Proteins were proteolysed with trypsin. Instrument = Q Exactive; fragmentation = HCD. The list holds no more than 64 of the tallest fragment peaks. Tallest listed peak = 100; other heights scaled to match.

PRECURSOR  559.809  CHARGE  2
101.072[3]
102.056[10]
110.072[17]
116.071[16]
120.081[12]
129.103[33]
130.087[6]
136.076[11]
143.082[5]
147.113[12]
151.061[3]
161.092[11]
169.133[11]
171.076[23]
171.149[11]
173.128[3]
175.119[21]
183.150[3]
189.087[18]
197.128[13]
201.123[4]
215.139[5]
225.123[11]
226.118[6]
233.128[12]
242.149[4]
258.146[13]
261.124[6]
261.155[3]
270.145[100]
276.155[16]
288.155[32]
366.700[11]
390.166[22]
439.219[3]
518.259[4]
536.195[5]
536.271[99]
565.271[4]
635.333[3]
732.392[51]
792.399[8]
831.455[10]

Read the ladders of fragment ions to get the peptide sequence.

For the precursor at m/z 559.809 in charge state 2+, the neutral mass is 1117.603 Da.

y ions, from the C-terminus, starting at water plus a proton (19.018):
y1 147.113: +128.095 = K
y2 276.155: +129.042 = E
y3 439.219: +163.064 = Y
y4 536.271: +97.052 = P
y5 635.333: +99.062 = V
y6 732.392: +97.059 = P
y7 831.455: +99.063 = V
Going from the last y ion to the whole peptide (MH+): 287.16 = possibly M + R

With a proton (1.007) as the starting point, the b ladder from the N-terminus reads:
b2 189.087: +188.080 = possibly G + M, or S + T
b3 288.155: +99.068 = V

Partial sequence: [gap 188.080]VVPVPYEK.

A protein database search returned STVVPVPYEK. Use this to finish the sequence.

Gap 188.080 -> ST (188.080)
Total: 1117.602 Da calculated, 1117.603 Da from the precursor.

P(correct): 99%
Peaks accounted for: 102.06 is imm. E, 129.10 is y1-H2O, 130.09 is y1-NH3, 136.08 is imm. Y, 147.11 is y1, 161.09 is a2, 169.13 is internal VP-CO, 171.08 is b2-H2O, 173.13 is internal TV-CO, 189.09 is b2, 197.13 is internal VP, 201.12 is internal TV, 233.13 is internal PY-CO, 258.15 is y2-H2O, 261.12 is internal PY, 270.15 is b3-H2O, 276.16 is y2, 288.16 is b3, 366.70 is y6^2+, 390.17 is internal PYE, 439.22 is y3, 518.26 is y4-H2O, 536.27 is y4, 635.33 is y5, 732.39 is y6, 831.46 is y7